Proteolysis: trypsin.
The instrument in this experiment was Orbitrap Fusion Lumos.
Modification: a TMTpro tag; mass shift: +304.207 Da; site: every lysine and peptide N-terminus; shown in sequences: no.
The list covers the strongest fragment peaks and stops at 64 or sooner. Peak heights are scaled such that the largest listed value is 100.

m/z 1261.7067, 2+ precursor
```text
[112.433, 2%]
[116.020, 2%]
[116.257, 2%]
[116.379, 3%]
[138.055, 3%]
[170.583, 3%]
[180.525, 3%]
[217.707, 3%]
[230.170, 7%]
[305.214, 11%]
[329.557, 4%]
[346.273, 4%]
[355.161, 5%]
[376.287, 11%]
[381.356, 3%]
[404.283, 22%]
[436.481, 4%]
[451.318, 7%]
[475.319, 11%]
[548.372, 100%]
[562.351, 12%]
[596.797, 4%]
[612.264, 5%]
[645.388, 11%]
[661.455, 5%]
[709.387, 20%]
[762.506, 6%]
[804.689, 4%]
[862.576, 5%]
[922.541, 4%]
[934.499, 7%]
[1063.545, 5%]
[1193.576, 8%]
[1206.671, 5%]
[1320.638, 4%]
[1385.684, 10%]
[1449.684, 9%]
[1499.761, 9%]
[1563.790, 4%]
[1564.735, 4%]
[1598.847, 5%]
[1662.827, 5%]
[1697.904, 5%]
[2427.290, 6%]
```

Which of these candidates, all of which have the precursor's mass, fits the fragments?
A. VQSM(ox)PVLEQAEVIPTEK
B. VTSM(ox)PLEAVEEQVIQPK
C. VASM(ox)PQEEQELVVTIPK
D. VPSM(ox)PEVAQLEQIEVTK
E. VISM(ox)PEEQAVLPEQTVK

C = VASM(ox)PQEEQELVVTIPK. A count of matched b and y ions gives 2 for A, 3 for B, 12 for C, 2 for D and 2 for E.

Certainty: near certain, 99%
Annotated peaks:
cleaved tag	305.214
internal-PQE	355.161
a(1)	376.287
b(1)	404.283
y(1)	451.318
b(2)	475.319
y(2)	548.372
b(3)	562.351
internal-PQEEQ	612.264
b(4)-64	645.388
y(3)	661.455
b(4)	709.387
y(4)	762.506
b(6)	934.499
b(7)	1063.545
b(9)	1320.638
b(10)-64	1385.684
b(10)	1449.684